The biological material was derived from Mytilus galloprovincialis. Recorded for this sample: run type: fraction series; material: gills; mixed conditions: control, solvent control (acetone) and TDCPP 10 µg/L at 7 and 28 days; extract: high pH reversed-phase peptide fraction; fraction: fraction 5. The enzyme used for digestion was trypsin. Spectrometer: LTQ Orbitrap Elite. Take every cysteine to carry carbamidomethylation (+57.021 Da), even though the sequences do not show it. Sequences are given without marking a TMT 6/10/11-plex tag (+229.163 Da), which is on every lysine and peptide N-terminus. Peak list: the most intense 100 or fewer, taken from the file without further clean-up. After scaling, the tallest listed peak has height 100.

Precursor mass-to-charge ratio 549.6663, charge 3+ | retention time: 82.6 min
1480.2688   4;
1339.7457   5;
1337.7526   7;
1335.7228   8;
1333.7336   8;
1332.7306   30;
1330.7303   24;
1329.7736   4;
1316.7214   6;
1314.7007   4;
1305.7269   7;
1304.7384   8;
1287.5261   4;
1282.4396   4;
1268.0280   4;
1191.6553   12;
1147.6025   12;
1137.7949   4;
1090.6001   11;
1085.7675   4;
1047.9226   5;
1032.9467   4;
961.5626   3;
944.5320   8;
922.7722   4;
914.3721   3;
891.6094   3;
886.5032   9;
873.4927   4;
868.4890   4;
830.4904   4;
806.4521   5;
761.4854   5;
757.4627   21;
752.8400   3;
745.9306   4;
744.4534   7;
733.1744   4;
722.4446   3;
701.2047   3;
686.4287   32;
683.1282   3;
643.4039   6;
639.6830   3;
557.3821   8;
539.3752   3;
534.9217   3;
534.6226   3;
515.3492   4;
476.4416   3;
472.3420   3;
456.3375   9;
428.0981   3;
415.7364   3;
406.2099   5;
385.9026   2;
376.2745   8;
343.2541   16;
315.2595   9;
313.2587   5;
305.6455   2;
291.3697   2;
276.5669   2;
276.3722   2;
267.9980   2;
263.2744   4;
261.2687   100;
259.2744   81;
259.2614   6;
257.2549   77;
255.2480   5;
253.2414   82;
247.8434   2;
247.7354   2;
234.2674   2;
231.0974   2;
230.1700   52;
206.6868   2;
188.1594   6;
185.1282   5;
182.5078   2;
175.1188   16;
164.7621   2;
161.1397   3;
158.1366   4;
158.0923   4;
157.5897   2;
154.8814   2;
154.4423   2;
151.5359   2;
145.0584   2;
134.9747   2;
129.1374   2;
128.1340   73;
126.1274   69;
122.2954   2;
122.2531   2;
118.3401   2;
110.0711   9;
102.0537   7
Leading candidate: LLTEAETQKR
How sure: 99%
Molecular formula: C66[13C]8H129N17[15N]2O22
Theoretical neutral mass: 1645.9769 Da
Error: +0.1 ppm
Matched intensity: 38%
Bond coverage: 7 of 9
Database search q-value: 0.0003
Source protein: Band 7 domain-containing protein (MGAL_10B077415, A0A8B6D7Q7)
Position in protein: 207-216
Species: Mytilus galloprovincialis
Fragment assignments:
102.05	E immonium
126.13	reporter ion
128.13	reporter ion
129.14	reporter ion
158.09	y1-NH3
175.12	y1
230.17	intact tag
315.26	a1
343.25	b1
456.34	b2
515.35	y2-NH3
539.38	b3-H2O
557.38	b3
643.40	y3-NH3
686.43	b4
744.45	y4-NH3
757.46	b5
761.49	y4
868.49	b6-H2O
873.49	y5-NH3
886.50	b6
944.53	y6-NH3
961.56	y6
1090.60	y7
1191.66	y8
1304.74	y9